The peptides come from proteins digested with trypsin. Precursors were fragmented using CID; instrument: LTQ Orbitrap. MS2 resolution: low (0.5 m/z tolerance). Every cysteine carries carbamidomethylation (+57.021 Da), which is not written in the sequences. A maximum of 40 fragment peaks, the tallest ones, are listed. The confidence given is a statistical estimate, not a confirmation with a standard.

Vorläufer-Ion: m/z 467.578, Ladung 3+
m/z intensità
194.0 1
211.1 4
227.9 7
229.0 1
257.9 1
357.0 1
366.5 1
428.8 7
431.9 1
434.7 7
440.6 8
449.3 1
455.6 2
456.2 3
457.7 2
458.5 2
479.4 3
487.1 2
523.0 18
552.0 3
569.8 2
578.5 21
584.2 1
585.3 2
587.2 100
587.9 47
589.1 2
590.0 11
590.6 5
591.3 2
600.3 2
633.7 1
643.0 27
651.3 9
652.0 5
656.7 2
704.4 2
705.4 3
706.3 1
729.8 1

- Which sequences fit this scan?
  VQESPEWLKER
Estimated confidence: confident

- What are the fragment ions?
  479.4: y7^2
523.0: y8^2
587.2: y9^2
651.3: y10^2
434.7: y10^3
578.5: y9-H2O^2
211.1: b2-NH3

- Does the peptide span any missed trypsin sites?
  1; cleavage was missed after K9.

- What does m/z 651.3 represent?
  m/z 651.3, ion y10^2, the last 10 residues (QESPEWLKER), charge 2+.